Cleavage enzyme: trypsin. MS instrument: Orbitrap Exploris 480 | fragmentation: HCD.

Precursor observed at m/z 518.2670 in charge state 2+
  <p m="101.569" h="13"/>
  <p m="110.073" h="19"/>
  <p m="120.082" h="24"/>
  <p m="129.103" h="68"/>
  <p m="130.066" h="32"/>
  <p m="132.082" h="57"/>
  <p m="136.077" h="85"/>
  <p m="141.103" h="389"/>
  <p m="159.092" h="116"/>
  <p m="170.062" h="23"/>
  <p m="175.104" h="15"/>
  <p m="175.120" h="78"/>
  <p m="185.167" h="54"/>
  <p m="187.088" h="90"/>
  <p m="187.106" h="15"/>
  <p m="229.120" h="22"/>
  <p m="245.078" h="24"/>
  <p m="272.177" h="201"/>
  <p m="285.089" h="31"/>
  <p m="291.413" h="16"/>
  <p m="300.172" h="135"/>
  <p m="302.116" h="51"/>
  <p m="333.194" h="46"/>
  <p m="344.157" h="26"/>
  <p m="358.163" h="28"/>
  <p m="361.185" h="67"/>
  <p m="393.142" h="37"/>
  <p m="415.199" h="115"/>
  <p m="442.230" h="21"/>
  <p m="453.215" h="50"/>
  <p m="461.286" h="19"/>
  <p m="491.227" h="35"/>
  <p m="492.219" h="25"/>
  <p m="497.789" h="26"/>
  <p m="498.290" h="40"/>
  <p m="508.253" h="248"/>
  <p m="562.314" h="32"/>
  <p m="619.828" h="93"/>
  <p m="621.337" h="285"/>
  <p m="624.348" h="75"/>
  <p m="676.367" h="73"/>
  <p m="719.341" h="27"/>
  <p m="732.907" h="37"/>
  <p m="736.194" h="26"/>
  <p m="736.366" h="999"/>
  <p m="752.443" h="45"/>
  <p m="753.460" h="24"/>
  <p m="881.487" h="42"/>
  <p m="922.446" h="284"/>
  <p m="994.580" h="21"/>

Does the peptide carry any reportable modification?
Modifications to report: none.

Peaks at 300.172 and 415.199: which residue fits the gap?
A gap of 115.027 fits aspartate (D), residue mass 115.027.

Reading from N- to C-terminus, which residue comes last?
Arginine, R.

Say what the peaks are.
- y1 +R, 175.120
- y3 +GE, 361.185
- y4 +F, 508.253
- y5 +I, 621.337
- y6 +D, 736.366
- y7 +W, 922.446
- b2 +LW, 300.172
- b3 +D, 415.199
- y3-NH3, 344.157
- y4-NH3, 491.227
- y6-NH3, 719.341
- y7-NH3^2, 453.215
- a2, 272.177
- int(DI), 229.120
- int(WD), 302.116
- imm(F), 120.082
- imm(W), 159.092

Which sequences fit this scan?
LWDIFGER
Estimated probability: 99%
Likely interfering peptide: VLNDYLLDELEKYTKRG/4 at m/z 518.03, with b4 442.230, y4 461.286, y5 624.348, y6 752.443, y7 881.487